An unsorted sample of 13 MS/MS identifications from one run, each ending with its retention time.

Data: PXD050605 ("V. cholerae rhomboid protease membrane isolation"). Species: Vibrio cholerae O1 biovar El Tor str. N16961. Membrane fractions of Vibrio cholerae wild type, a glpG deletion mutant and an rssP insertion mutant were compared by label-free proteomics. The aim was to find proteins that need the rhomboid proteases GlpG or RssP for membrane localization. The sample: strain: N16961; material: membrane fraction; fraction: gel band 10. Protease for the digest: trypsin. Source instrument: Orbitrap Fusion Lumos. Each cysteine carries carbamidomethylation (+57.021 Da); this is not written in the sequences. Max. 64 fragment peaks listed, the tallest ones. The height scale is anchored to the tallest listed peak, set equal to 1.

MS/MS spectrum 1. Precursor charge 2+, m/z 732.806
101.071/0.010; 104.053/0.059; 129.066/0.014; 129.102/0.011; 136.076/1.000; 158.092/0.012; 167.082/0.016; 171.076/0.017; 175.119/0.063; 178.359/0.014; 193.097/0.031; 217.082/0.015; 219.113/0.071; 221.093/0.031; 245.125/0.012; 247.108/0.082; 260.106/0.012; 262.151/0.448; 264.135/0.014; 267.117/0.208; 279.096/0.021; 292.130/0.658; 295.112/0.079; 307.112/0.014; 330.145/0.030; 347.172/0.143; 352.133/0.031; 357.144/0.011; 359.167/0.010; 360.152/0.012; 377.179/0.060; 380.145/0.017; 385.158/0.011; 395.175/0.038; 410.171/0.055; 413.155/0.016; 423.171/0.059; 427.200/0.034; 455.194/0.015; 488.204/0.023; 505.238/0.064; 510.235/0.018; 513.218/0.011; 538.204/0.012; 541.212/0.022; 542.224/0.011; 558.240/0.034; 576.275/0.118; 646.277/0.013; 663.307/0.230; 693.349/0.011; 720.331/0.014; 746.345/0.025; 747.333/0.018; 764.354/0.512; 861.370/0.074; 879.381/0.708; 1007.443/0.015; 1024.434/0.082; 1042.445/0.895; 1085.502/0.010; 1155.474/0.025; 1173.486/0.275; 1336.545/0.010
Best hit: AGYMYDTSAQDSR
Estimated confidence: secure
Next best: none in contention
Identified fragments: 101.071 is a2, 104.053 is Imm-M, 129.066 is b2, 136.076 is Imm-Y, 158.092 is y1-NH3, 175.119 is y1, 193.097 is GY-CO internal, 217.082 is DT internal, 221.093 is GY internal, 245.125 is y2-NH3, 262.151 is y2, 264.135 is a3, 267.117 is YM-CO internal, 279.096 is YD internal, 292.130 is b3, 295.112 is YM internal, 352.133 is GYM internal, 359.167 is y3-H2O, 360.152 is y3-NH3, 377.179 is y3, 380.145 is YDT internal, 395.175 is a4, 423.171 is b4, 505.238 is y4, 513.218 is y9-NH3(2+), 576.275 is y5, 646.277 is y6-NH3, 663.307 is y6, 746.345 is y7-H2O, 747.333 is y7-NH3, 764.354 is y7, 861.370 is y8-H2O, 879.381 is y8, 1024.434 is y9-H2O, 1042.445 is y9, 1155.474 is y10-H2O, 1173.486 is y10, 1336.545 is y11
Eluted at 15.3 min

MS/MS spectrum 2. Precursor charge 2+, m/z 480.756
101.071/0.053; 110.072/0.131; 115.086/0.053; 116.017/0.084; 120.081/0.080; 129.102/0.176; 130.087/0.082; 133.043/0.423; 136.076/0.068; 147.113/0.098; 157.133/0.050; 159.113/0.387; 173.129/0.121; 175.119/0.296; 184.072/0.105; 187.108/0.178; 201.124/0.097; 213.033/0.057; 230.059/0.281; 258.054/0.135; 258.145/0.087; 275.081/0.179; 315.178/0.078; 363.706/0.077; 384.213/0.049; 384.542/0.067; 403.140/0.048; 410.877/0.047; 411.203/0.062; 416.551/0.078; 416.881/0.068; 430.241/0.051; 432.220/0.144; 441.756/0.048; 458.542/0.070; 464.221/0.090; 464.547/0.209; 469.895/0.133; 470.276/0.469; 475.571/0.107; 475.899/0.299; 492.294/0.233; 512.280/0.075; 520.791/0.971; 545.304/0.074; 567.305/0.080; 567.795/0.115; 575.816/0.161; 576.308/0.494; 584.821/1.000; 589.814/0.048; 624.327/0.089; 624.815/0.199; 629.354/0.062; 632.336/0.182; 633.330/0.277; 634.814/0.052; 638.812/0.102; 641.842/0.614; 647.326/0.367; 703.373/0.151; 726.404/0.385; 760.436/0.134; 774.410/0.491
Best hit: SVAASLGAER
Estimated confidence: probable
Next best: none in contention
Identified fragments: 159.113 is a2, 175.119 is y1, 187.108 is b2, 258.145 is b3, 432.220 is y4, 545.304 is y5, 632.336 is y6, 703.373 is y7, 774.410 is y8
Likely also present: CNQTGRPHGFLR/3 at m/z 481.57, with 275.081 is b2, 403.140 is b3, 492.294 is y4, 629.354 is y5, 726.404 is y6
Eluted at 14.4 min

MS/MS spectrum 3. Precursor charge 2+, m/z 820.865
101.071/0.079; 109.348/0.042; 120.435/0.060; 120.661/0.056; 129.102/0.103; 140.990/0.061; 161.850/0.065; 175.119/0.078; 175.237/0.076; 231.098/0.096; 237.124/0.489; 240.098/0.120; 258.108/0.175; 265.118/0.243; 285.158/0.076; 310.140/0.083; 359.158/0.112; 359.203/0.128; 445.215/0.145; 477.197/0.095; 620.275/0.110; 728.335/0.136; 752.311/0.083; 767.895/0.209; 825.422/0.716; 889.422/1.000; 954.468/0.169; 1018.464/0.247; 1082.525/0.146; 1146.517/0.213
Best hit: TYTEQEPTAM(ox)NPSR
Estimated confidence: secure
Next best: none in contention
Identified fragments: 101.071 is Imm-Q, 175.119 is y1, 231.098 is TE internal, 237.124 is a2, 240.098 is EQ-H2O internal, 258.108 is EQ internal, 265.118 is b2, 359.158 is TEQ internal, 359.203 is y3, 445.215 is y8(2+), 477.197 is b4-H2O, 620.275 is y5, 752.311 is b6, 825.422 is y8-CH4SO, 889.422 is y8, 954.468 is y9-CH4SO, 1018.464 is y9, 1082.525 is y10-CH4SO, 1146.517 is y10
Eluted at 13.2 min

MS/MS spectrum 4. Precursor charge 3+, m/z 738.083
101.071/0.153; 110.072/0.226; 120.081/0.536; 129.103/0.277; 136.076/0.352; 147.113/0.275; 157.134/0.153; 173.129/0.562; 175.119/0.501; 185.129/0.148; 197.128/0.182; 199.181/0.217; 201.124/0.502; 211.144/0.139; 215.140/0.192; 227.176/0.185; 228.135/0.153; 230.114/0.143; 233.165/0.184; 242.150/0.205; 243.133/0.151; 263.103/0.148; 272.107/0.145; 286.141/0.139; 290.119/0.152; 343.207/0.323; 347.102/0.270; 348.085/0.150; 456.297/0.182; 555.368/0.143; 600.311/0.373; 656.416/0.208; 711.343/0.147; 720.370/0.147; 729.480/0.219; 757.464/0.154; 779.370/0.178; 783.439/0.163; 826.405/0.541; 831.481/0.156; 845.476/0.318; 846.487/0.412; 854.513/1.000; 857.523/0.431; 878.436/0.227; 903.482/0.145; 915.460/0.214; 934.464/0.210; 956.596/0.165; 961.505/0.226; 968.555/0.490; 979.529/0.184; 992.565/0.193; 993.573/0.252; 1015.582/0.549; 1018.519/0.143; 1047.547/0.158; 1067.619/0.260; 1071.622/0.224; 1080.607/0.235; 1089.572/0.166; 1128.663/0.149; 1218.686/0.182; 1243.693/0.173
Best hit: IAGTSFPASTIVVNPTTVIPAR
Estimated confidence: secure
Next best: none in contention
Identified fragments: 120.081 is Imm-F, 157.134 is a2, 175.119 is y1, 185.129 is b2, 230.114 is AGT internal, 242.150 is b3, 343.207 is y3, 456.297 is y4, 555.368 is y5, 656.416 is y6, 757.464 is y7, 854.513 is y8, 915.460 is b10-H2O, 968.555 is y9, 1067.619 is y10
Likely also present: CADLGLDTVIIER/2 at m/z 737.88, with 347.102 is b3, 845.476 is y7, 1015.582 is y9, 1128.663 is y10, 1243.693 is y11
Eluted at 22.6 min

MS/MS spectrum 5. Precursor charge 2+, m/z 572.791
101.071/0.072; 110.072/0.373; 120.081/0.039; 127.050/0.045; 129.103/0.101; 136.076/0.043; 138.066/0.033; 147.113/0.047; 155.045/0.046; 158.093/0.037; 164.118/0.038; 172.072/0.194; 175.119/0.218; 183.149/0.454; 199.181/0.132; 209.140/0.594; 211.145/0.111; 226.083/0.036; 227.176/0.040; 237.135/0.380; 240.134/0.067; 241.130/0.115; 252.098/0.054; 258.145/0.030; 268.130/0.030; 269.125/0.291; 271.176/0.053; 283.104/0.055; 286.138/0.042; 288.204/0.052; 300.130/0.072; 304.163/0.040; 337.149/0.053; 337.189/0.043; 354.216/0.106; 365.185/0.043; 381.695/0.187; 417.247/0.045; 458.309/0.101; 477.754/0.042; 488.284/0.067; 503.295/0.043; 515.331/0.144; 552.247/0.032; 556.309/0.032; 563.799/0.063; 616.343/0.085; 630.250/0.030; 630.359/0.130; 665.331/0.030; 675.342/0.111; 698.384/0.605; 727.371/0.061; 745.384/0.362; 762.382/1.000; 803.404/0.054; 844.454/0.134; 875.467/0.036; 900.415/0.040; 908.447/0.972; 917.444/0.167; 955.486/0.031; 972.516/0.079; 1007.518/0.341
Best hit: HVYDDVQLR
Estimated confidence: secure
Next best: none in contention
Identified fragments: 101.071 is Imm-Q, 110.072 is Imm-H, 136.076 is Imm-Y, 158.093 is y1-NH3, 175.119 is y1, 209.140 is a2, 237.135 is b2, 271.176 is y2-NH3, 288.204 is y2, 515.331 is y4, 630.250 is b5, 630.359 is y5, 727.371 is y6-H2O, 745.384 is y6, 908.447 is y7, 1007.518 is y8
Eluted at 16.3 min

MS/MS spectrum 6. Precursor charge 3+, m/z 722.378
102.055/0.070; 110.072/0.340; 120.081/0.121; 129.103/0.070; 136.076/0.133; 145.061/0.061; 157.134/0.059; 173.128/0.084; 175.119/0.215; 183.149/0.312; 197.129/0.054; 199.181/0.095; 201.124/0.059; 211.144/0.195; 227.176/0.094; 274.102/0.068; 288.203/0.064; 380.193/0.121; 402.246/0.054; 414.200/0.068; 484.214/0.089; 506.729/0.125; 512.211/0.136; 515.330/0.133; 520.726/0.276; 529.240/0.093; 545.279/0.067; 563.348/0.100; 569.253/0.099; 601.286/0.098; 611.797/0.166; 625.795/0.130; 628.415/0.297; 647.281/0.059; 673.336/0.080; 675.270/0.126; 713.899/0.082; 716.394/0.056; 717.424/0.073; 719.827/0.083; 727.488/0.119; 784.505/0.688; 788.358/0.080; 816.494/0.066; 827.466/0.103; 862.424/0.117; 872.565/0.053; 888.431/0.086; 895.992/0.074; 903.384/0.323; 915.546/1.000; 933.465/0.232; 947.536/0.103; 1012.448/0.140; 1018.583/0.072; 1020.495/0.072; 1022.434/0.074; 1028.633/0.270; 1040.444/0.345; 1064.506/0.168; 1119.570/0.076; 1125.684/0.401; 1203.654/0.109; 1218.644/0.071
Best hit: SGETHYLDHPLMGVIIQVR
Estimated confidence: secure
Next best: none in contention
Identified fragments: 102.055 is Imm-E, 110.072 is Imm-H, 136.076 is Imm-Y, 145.061 is b2, 175.119 is y1, 183.149 is PL-CO internal, 199.181 is II-CO internal, 211.144 is PL internal, 227.176 is II internal, 274.102 is b3, 402.246 is y3, 484.214 is a5, 512.211 is b5, 515.330 is y4, 520.726 is b9(2+), 529.240 is HYLD internal, 563.348 is y10(2+), 569.253 is b10(2+), 625.795 is b11(2+), 628.415 is y5, 647.281 is a6, 675.270 is b6, 719.827 is b13(2+), 727.488 is y6, 784.505 is y7, 788.358 is b7, 827.466 is y14(2+), 895.992 is y15(2+), 903.384 is b8, 915.546 is y8, 1012.448 is a9, 1022.434 is b9-H2O, 1028.633 is y9, 1040.444 is b9, 1125.684 is y10
Likely also present: QLNAAMVILGTTGR/2 at m/z 722.90, with 717.424 is y7, 816.494 is y8, 947.536 is y9, 1203.654 is y12
Eluted at 22.5 min

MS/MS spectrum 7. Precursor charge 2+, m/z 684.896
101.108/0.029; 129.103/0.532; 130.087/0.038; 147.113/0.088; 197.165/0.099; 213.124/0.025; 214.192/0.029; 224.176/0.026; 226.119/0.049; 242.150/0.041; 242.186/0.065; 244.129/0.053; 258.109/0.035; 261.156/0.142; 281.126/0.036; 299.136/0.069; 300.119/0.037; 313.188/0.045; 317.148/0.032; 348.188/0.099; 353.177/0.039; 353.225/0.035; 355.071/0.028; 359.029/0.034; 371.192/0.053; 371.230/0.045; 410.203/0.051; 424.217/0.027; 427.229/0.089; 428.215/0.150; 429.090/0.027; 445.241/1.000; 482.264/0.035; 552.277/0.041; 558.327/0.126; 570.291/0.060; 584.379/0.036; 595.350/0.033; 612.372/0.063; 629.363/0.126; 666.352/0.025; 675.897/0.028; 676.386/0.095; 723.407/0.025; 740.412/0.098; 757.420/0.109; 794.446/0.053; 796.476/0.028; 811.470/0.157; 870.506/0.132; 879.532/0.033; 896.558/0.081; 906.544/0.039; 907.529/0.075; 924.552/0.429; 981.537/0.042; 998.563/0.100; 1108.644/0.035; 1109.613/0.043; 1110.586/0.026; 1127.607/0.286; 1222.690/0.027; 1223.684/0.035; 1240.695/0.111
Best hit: KIEQLQALPSNK
Estimated confidence: secure
Next best: none in contention
Identified fragments: 101.108 is a1, 129.103 is y1-H2O, 130.087 is y1-NH3, 147.113 is y1, 214.192 is a2, 224.176 is b2-H2O, 242.150 is QL internal, 242.186 is b2, 244.129 is y2-NH3, 258.109 is EQ internal, 261.156 is y2, 281.126 is PSN-H2O internal, 299.136 is PSN internal, 313.188 is LQA internal, 348.188 is y3, 371.192 is IEQ internal, 371.230 is b3, 427.229 is y4-H2O, 428.215 is y4-NH3, 445.241 is y4, 482.264 is b4-NH3, 558.327 is y5, 584.379 is a5, 595.350 is b5-NH3, 612.372 is b5, 629.363 is y6, 675.897 is precursor-H2O(2+), 676.386 is precursor-NH3(2+), 723.407 is b6-NH3, 757.420 is y7, 794.446 is b7-NH3, 811.470 is b7, 870.506 is y8, 896.558 is a8, 906.544 is b8-H2O, 907.529 is b8-NH3, 924.552 is b8, 981.537 is y9-NH3, 998.563 is y9, 1108.644 is b10, 1110.586 is y10-NH3, 1127.607 is y10, 1222.690 is b11, 1223.684 is b11 iso1, 1240.695 is y11
Eluted at 15.4 min

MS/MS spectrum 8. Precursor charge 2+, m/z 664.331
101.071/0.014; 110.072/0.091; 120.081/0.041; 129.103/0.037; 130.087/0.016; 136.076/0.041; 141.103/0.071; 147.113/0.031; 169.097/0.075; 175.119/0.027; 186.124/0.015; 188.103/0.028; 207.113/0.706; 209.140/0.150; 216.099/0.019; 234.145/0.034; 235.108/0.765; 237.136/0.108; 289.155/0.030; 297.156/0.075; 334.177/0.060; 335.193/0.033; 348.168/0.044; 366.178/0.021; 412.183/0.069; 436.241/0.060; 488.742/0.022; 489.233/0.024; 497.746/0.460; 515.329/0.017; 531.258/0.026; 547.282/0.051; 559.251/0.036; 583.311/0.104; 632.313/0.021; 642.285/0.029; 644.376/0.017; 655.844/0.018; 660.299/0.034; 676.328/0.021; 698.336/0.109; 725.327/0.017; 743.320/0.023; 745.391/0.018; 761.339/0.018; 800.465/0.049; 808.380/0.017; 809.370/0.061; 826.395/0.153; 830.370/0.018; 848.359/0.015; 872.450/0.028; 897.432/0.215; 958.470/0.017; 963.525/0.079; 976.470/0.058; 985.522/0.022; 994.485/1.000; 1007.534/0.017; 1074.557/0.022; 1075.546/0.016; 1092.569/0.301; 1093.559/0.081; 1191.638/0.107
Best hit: SFVPAQDFTTSK
Estimated confidence: secure
Next best: none in contention
Identified fragments: 101.071 is Imm-Q, 120.081 is Imm-F, 129.103 is y1-H2O, 130.087 is y1-NH3, 141.103 is PA-CO internal, 147.113 is y1, 169.097 is PA internal, 207.113 is a2, 234.145 is y2, 235.108 is b2, 297.156 is PAQ internal, 334.177 is b3, 335.193 is y3, 412.183 is PAQD internal, 436.241 is y4, 488.742 is y9-H2O(2+), 489.233 is y9-NH3(2+), 497.746 is y9(2+), 547.282 is y10(2+), 559.251 is PAQDF internal, 583.311 is y5, 660.299 is PAQDFT internal, 698.336 is y6, 808.380 is y7-H2O, 809.370 is y7-NH3, 826.395 is y7, 897.432 is y8, 976.470 is y9-H2O, 994.485 is y9, 1075.546 is y10-H2O, 1093.559 is y10
Likely also present: HVEYGVEILNR/2 at m/z 664.85, with 175.119 is y1, 237.136 is b2, 366.178 is b3, 515.329 is y4, 644.376 is y5, 800.465 is y7, 963.525 is y8, 1092.569 is y9, 1191.638 is y10
Eluted at 19.2 min

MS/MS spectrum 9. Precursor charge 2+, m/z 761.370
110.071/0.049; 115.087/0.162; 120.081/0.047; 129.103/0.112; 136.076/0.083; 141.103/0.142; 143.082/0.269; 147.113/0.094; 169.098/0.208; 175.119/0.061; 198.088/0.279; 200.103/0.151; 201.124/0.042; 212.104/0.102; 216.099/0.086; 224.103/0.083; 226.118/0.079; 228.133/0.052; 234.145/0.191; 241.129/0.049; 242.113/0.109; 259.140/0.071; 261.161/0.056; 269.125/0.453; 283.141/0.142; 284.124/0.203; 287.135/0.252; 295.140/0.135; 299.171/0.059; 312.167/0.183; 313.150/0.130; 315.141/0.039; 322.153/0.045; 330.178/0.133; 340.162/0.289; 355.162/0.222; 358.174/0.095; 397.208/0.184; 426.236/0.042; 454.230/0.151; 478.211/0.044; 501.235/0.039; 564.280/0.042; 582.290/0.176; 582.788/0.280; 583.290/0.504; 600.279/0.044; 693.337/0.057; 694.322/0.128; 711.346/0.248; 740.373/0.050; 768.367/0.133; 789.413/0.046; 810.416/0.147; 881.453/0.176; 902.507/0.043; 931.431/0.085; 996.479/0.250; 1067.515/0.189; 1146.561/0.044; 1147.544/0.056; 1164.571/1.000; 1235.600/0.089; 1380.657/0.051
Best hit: AAGSAPADAVQWYSK
Estimated confidence: secure
Next best: none in contention
Identified fragments: 115.087 is a2, 129.103 is y1-H2O, 136.076 is Imm-Y, 141.103 is AP-CO internal, 143.082 is b2, 147.113 is y1, 169.098 is AP internal, 198.088 is AGS-H2O internal, 200.103 is b3, 216.099 is AGS internal, 228.133 is VQ internal, 234.145 is y2, 259.140 is a4, 269.125 is b4-H2O, 284.124 is PAD internal, 287.135 is b4, 299.171 is AVQ internal, 313.150 is GSAP internal, 330.178 is a5, 340.162 is b5-H2O, 355.162 is APAD internal, 358.174 is b5, 397.208 is y3, 454.230 is PADAV internal, 478.211 is QWY internal, 582.290 is PADAVQ internal, 582.788 is y10(2+), 583.290 is y4, 693.337 is y5-H2O, 694.322 is b9-H2O, 711.346 is y5, 810.416 is y6, 881.453 is y7, 996.479 is y8, 1067.515 is y9, 1146.561 is y10-H2O, 1147.544 is y10-NH3, 1164.571 is y10, 1235.600 is y11
Eluted at 19.6 min

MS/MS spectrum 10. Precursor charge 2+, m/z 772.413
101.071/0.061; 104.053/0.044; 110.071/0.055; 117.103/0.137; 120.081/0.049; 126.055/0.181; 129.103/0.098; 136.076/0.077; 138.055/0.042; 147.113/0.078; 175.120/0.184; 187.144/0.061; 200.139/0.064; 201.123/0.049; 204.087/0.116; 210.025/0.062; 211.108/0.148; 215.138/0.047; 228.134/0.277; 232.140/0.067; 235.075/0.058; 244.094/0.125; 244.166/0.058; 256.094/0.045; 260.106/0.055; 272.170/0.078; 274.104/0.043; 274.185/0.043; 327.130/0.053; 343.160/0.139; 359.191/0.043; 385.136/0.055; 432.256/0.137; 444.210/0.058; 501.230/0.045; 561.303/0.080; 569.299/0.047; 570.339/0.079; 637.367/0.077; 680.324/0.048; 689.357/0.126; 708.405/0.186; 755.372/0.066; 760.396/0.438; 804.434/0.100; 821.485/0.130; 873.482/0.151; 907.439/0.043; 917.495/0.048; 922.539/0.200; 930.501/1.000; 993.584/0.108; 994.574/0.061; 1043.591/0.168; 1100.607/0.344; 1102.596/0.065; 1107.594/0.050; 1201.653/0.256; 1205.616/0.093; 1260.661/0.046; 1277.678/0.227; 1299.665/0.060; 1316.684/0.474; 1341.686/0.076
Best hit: VQDTGIGIAQESLGR
Estimated confidence: probable
Next best: none in contention
Identified fragments: 101.071 is Imm-Q, 175.120 is y1, 200.139 is a2, 201.123 is SL internal, 211.108 is b2-NH3, 228.134 is b2, 232.140 is y2, 244.094 is QD internal, 256.094 is DTG-H2O internal, 274.104 is DTG internal, 343.160 is b3, 432.256 is y4, 444.210 is b4, 501.230 is b5, 561.303 is y5, 689.357 is y6, 760.396 is y7, 873.482 is y8, 930.501 is y9, 1043.591 is y10, 1100.607 is y11, 1201.653 is y12, 1299.665 is y13-NH3, 1316.684 is y13
Eluted at 19.9 min

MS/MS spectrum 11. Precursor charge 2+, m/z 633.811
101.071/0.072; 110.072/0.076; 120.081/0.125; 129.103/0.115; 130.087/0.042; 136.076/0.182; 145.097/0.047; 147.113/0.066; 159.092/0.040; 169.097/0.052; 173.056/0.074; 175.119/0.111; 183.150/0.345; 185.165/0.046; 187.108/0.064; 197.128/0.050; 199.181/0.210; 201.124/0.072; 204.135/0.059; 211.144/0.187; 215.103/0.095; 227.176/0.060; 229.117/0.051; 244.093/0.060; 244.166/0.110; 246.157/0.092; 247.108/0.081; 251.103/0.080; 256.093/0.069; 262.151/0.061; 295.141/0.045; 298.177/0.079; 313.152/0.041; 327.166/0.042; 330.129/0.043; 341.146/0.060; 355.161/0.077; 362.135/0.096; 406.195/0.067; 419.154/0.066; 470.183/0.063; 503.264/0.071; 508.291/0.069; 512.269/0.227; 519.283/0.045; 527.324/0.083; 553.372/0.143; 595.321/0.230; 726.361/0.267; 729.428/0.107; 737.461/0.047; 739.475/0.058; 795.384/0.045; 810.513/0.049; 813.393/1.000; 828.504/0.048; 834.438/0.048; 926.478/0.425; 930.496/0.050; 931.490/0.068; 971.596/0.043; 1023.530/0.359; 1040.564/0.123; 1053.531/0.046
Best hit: GDAPLSMSFVSR
Estimated confidence: secure
Next best: none in contention
Identified fragments: 120.081 is Imm-F, 169.097 is AP internal, 173.056 is b2, 175.119 is y1, 183.150 is PL-CO internal, 187.108 is VS internal, 201.124 is LS internal, 211.144 is PL internal, 244.093 is b3, 262.151 is y2, 298.177 is PLS internal, 313.152 is a4, 341.146 is b4, 503.264 is y9-H2O(2+), 508.291 is y4, 512.269 is y9(2+), 595.321 is y5, 726.361 is y6, 795.384 is y7-H2O, 813.393 is y7, 926.478 is y8, 1023.530 is y9
Eluted at 21.3 min

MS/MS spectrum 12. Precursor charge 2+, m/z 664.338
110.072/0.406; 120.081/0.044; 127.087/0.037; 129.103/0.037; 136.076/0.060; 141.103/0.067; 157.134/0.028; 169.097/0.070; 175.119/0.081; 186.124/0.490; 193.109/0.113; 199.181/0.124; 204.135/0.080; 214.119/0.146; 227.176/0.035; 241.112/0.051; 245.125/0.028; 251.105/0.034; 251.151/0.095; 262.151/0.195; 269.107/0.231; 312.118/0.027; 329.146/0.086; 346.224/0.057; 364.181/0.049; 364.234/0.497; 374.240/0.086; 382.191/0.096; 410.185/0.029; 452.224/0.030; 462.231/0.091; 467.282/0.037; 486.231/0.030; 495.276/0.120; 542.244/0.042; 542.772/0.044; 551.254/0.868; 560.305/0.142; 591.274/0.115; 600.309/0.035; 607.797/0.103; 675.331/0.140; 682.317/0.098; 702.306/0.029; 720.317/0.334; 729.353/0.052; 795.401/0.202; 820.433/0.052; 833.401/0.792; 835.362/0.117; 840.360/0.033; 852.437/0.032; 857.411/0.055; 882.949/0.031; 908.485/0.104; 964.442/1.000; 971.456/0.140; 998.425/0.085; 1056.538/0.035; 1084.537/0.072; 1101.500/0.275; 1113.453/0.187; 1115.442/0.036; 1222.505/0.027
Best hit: ILHMIEEAESR
Estimated confidence: secure
Next best: none in contention
Identified fragments: 110.072 is Imm-H, 175.119 is y1, 199.181 is a2, 227.176 is b2, 241.112 is HM-CO internal, 245.125 is y2-NH3, 251.151 is LH internal, 262.151 is y2, 269.107 is HM internal, 346.224 is b3-H2O, 364.234 is b3, 382.191 is LHM internal, 462.231 is y4, 467.282 is a4, 495.276 is b4, 542.244 is y9-H2O(2+), 551.254 is y9(2+), 591.274 is y5, 607.797 is y10(2+), 702.306 is y6-H2O, 720.317 is y6, 833.401 is y7, 964.442 is y8, 1101.500 is y9
Eluted at 19.5 min

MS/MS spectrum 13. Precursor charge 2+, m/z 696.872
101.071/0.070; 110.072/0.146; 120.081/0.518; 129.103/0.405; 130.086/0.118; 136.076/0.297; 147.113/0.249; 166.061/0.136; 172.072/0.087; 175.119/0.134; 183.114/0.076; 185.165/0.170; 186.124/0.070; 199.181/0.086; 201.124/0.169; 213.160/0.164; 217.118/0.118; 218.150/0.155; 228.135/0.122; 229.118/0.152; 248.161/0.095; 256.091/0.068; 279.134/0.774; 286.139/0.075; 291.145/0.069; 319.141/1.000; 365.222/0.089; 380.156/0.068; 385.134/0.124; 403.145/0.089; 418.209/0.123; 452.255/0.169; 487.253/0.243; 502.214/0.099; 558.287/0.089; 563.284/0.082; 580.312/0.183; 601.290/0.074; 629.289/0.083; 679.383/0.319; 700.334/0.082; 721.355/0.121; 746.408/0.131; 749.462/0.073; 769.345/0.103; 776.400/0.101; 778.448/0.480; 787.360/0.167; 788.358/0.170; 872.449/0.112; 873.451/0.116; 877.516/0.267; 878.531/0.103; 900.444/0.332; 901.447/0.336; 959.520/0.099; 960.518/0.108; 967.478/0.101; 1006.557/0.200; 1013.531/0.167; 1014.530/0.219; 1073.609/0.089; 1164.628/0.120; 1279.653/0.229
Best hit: IDGTEVVVQSFAK
Estimated confidence: secure
Next best: none in contention
Identified fragments: 101.071 is Imm-Q, 120.081 is Imm-F, 129.103 is y1-H2O, 130.086 is y1-NH3, 147.113 is y1, 201.124 is a2, 218.150 is y2, 229.118 is b2, 286.139 is b3, 365.222 is y3, 403.145 is DGTE internal, 452.255 is y4, 563.284 is y5-NH3, 580.312 is y5, 679.383 is y6, 778.448 is y7, 877.516 is y8, 1006.557 is y9, 1164.628 is y11, 1279.653 is y12
Eluted at 21.3 min